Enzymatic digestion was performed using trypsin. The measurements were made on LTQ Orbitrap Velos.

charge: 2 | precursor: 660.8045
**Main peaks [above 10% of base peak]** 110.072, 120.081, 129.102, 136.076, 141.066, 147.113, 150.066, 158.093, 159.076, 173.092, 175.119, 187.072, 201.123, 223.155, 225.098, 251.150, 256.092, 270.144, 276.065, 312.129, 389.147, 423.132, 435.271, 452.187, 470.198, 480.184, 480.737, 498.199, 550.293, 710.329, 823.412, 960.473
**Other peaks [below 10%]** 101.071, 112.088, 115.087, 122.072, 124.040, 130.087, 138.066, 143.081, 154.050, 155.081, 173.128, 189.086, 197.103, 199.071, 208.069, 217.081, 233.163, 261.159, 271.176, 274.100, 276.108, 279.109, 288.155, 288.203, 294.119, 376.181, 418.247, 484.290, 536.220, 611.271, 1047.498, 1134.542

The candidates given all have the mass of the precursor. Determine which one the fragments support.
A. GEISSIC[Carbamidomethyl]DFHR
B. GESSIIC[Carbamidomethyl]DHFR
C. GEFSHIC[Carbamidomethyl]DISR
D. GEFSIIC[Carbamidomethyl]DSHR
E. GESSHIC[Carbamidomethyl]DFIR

The answer is GESSHIC[Carbamidomethyl]DFIR, option E. Count the b and y ions that match: 3 for A, 7 for B, 3 for C, 3 for D and 14 for E.

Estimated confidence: 0.99
Annotated peaks: 110.072 is imm H, 112.088 is imm R-NH3, 120.081 is imm F, 158.093 is y_1-NH3, 159.076 is a_2, 175.119 is y_1, 187.072 is b_2, 189.086 is int(ES-CO), 197.103 is int(SH-CO), 199.071 is int(ES-H2O), 217.081 is int(ES), 223.155 is int(HI-CO), 225.098 is int(SH), 233.163 is int(FI-CO), 251.150 is int(HI), 256.092 is b_3-H2O, 261.159 is int(FI), 271.176 is y_2-NH3, 274.100 is b_3, 276.065 is int(C[Carbamidomethyl]D), 288.203 is y_2, 294.119 is int(SSH-H2O), 312.129 is int(SSH), 389.147 is int(IC[Carbamidomethyl]D), 418.247 is y_3-NH3, 423.132 is int(C[Carbamidomethyl]DF), 435.271 is y_3, 470.198 is a_5, 480.184 is b_5-H2O, 480.737 is y_7++, 498.199 is b_5, 536.220 is int(IC[Carbamidomethyl]DF), 550.293 is y_4, 611.271 is b_6, 710.329 is y_5, 823.412 is y_6, 960.473 is y_7, 1047.498 is y_8, 1134.542 is y_9